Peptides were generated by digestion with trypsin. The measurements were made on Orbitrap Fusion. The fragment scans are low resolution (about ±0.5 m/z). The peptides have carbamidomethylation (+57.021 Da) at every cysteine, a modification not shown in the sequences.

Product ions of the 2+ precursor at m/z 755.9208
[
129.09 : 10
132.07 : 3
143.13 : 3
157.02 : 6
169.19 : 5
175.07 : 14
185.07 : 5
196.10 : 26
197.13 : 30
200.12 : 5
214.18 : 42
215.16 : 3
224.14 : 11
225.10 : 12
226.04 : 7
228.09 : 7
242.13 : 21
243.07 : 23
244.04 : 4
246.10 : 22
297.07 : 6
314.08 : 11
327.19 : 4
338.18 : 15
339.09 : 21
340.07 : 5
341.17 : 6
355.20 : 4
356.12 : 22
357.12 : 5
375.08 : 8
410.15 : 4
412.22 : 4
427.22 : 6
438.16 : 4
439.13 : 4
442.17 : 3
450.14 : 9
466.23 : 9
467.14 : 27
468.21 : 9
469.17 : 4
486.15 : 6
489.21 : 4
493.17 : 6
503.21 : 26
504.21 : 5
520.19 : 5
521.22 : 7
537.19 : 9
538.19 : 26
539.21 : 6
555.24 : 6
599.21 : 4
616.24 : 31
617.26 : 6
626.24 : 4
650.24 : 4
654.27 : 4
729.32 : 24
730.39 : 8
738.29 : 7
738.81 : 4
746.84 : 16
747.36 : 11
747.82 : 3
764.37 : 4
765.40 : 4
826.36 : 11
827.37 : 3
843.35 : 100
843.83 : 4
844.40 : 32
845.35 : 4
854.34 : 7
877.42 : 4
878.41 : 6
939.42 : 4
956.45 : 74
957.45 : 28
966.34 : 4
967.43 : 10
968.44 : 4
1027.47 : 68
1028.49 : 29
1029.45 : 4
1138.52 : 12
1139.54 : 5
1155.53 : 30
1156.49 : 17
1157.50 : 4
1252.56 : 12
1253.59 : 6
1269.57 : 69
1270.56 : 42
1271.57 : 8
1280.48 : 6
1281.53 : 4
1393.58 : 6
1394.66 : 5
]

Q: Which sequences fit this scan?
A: QINQAINLIQEAR, probability 99%

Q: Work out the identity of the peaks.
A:
- 157.02: y(1)-H2O
- 175.07: y(1)
- 214.18: a(2)
- 224.14: b(2)-H2O
- 225.10: b(2)-NH3
- 228.09: y(2)-H2O
- 242.13: b(2)
- 246.10: y(2)
- 338.18: b(3)-H2O
- 339.09: b(3)-NH3
- 356.12: b(3)
- 375.08: y(3)
- 466.23: b(4)-H2O
- 467.14: b(4)-NH3
- 468.21: b(4)-NH3 isotope
- 486.15: y(4)-NH3
- 503.21: y(4)
- 504.21: y(4) isotope
- 537.19: b(5)-H2O
- 538.19: b(5)-NH3
- 539.21: b(5)-NH3 isotope
- 555.24: b(5)
- 599.21: y(5)-NH3
- 616.24: y(5)
- 617.26: y(5) isotope
- 650.24: b(6)-H2O
- 729.32: y(6)
- 730.39: y(6) isotope
- 746.84: precursor-H2O^2+
- 764.37: b(7)-H2O
- 826.36: y(7)-NH3
- 827.37: y(7)-NH3 isotope
- 843.35: y(7)
- 877.42: b(8)-H2O
- 878.41: b(8)-NH3
- 939.42: y(8)-NH3
- 956.45: y(8)
- 957.45: y(8) isotope
- 1027.47: y(9)
- 1028.49: y(9) isotope
- 1138.52: y(10)-NH3
- 1139.54: y(10)-NH3 isotope
- 1155.53: y(10)
- 1156.49: y(10) isotope
- 1252.56: y(11)-NH3
- 1253.59: y(11)-NH3 isotope
- 1269.57: y(11)
- 1270.56: y(11) isotope

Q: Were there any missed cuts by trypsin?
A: None were missed.

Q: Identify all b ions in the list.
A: b2, b3 and b5.